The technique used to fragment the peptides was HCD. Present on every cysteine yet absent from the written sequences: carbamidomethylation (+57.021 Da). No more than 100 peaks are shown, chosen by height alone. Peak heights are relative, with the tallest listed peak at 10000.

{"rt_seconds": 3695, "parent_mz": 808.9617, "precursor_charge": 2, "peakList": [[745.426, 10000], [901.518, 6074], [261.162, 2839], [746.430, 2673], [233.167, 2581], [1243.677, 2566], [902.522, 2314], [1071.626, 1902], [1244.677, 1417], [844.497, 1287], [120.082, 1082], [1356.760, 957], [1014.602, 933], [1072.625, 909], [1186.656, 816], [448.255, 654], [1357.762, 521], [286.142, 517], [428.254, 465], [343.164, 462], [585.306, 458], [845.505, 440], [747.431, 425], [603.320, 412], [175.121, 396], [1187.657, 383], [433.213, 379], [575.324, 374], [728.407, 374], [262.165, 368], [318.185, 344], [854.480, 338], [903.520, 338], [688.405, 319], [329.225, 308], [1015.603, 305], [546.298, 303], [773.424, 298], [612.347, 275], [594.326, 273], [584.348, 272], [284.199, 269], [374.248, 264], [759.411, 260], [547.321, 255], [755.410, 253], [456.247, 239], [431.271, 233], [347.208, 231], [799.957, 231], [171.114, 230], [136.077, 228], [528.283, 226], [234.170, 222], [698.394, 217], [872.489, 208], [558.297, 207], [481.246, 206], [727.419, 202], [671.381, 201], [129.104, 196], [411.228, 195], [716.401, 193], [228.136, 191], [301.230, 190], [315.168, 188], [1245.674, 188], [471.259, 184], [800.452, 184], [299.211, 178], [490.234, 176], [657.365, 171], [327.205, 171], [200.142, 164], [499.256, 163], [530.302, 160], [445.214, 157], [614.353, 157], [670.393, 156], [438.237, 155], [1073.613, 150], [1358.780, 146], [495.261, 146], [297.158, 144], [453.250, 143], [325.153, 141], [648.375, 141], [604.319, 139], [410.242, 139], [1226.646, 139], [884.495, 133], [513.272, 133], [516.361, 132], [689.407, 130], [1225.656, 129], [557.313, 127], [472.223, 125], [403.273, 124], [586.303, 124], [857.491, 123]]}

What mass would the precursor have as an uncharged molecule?
1615.909 Da, calculated as (m/z − 1.00728) × 2.

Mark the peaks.
120.082 Imm-F, 171.114 internal LG, 175.121 y1, 228.136 internal GLG, 233.167 a2, 234.170 a2+i, 261.162 b2, 262.165 b2+i, 286.142 internal LGD, 318.185 internal FLG, 327.205 internal GLGV, 343.164 internal LGDG, 347.208 y3, 374.248 b3, 403.273 a4, 431.271 b4, 433.213 internal FLGD, 448.255 y4, 528.283 b5-H2O, 530.302 y5-NH3, 546.298 b5, 547.321 y5, 575.324 a6, 585.306 b6-H2O, 603.320 b6, 604.319 b6+i, 648.375 y6, 688.405 a7, 689.407 a7+i, 698.394 b7-H2O, 716.401 b7, 727.419 y7-H2O, 728.407 y7-NH3, 745.426 y7, 746.430 y7+i, 747.431 y7+2i, 755.410 b8-H2O, 773.424 b8, 799.957 p-H2O^2, 800.452 p-H2O^2+i, 844.497 y8, 845.505 y8+i, 854.480 b9-H2O, 872.489 b9, 884.495 y9-NH3, 901.518 y9, 902.522 y9+i, 903.520 y9+2i, 1014.602 y10, 1015.603 y10+i, 1071.626 y11, 1072.625 y11+i, 1186.656 y12, 1187.657 y12+i, 1225.656 y13-H2O, 1226.646 y13-NH3, 1243.677 y13, 1244.677 y13+i, 1245.674 y13+2i, 1356.760 y14, 1357.762 y14+i

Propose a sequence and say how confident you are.
LFLGDGLGVPTVTATR
Certainty: 99%
Close rivals: -

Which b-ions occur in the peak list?
b2, b3, b4, b5, b6, b7, b8 and b9.

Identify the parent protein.
Intestinal-type alkaline phosphatase (ALPI, P09923), residues 57 to 72.

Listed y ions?
y1, y3, y4, y5, y6, y7, y8, y9, y10, y11, y12, y13 and y14.